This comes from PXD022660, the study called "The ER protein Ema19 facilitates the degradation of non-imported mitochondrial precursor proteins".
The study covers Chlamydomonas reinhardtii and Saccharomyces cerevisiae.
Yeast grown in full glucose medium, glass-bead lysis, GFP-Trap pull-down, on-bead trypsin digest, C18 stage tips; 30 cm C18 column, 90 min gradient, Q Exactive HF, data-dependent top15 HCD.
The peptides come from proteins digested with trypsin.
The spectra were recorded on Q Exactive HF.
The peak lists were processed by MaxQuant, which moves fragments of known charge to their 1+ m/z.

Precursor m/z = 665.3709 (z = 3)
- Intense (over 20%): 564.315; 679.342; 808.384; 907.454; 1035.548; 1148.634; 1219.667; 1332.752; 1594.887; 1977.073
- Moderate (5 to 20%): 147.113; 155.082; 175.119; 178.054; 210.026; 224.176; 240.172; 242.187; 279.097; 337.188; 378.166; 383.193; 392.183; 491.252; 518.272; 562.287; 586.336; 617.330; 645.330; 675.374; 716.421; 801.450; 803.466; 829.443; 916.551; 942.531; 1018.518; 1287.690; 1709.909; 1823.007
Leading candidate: [Carbamyl]-KLDYVLALKVEDFLER
Match probability: 90%
Precursor error: +1.2 ppm | Explained intensity: 82% | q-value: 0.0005 | Precursor neutral mass: 1993.091 Da
Fragment annotation: y1 (175.12), y4 (564.32), y5 (679.34), y6 (808.38), y7 (907.45), y8 (1035.55), y8^2 (518.27), y9 (1148.63), y10 (1219.67), y11 (1332.75), y12^2 (716.42), y13 (1594.89), y14 (1709.91), y15 (1823.01), y8-NH3 (1018.52), b3-NH3 (383.19), b5-NH3 (645.33), b7-NH3 (829.44), b8-NH3 (942.53), int(LK) (242.19), int(DY) (279.10), int(DYV) (378.17), int(LDY) (392.18), int(LDYV) (491.25)